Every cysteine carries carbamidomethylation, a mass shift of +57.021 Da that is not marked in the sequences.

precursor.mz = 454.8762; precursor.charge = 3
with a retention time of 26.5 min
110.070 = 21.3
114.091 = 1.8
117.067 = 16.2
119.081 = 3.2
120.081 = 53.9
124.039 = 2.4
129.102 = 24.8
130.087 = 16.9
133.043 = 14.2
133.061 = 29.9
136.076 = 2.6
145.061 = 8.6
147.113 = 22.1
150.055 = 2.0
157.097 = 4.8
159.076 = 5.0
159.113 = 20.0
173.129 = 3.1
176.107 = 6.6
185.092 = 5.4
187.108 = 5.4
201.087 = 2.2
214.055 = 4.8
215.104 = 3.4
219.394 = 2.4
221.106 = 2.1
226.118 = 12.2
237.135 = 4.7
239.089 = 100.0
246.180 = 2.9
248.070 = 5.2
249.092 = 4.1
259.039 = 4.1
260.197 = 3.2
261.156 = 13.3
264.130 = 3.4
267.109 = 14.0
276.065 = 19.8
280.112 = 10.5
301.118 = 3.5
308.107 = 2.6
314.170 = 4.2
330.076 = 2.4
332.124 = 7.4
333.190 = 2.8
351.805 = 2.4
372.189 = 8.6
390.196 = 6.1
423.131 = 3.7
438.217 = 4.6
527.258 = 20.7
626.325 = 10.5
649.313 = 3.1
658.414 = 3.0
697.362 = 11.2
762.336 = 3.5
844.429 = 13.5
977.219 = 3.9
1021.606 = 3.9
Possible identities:
1) GSVDCFAVHENK (near certain)
Formula: C57H87N17O20S
Calculated monoisotopic mass: 1361.6034 Da
Error: +2.5 ppm
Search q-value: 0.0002
From protein: Peptidase S9 prolyl oligopeptidase (TPE_0725, S6A342)
Location: 347-358
Observed mass: 1361.607 Da
Matched peaks:
y1	147.113
y2	261.156
y3	390.196
y4	527.258
y4^2+	264.130
y5	626.325
y6	697.362
y7	844.429
b2	145.061
y1-H2O	129.102
y1-NH3	130.087
y3-H2O	372.189
b3-H2O	226.118
a2	117.067
int(DCF)	423.131
imm. H	110.070
imm. F	120.081
imm. C(cam)	133.043

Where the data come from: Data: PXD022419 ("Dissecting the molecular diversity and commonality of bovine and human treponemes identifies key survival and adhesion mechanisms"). Experimental condition: organism: Treponema pedis; material: cell pellet. Digested with trypsin. Mass spectrometer used: Q Exactive.